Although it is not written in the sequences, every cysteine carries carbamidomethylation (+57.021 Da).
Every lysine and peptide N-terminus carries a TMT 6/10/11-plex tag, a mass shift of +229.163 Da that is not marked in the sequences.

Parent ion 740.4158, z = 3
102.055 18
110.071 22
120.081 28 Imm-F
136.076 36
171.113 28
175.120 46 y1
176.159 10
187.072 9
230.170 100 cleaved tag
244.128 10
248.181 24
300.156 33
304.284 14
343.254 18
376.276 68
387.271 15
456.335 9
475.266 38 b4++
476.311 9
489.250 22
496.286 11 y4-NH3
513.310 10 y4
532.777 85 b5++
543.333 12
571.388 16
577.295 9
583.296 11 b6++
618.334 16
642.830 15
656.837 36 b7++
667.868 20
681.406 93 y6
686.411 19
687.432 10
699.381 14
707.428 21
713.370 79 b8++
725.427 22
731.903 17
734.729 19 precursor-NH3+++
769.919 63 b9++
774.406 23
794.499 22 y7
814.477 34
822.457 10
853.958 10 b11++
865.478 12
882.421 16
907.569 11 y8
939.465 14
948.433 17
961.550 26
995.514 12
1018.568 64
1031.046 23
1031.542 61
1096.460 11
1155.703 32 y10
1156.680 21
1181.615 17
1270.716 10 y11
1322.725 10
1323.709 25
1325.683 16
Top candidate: SCKDDTFLLPAPLQR - 99%
Mods: only the fixed ones
Precursor mass error: +3.2 ppm
Backbone bonds with an ion: 8 of 14
Precursor neutral mass: 2218.226 Da
Residues the ladder does not order: S1-D4, P10-A11, P12-Q14

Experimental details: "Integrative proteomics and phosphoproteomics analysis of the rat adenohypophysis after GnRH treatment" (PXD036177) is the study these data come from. Derived from Rattus norvegicus. The peptides result from digestion with trypsin. Instrument and fragmentation method: Q Exactive HF, HCD.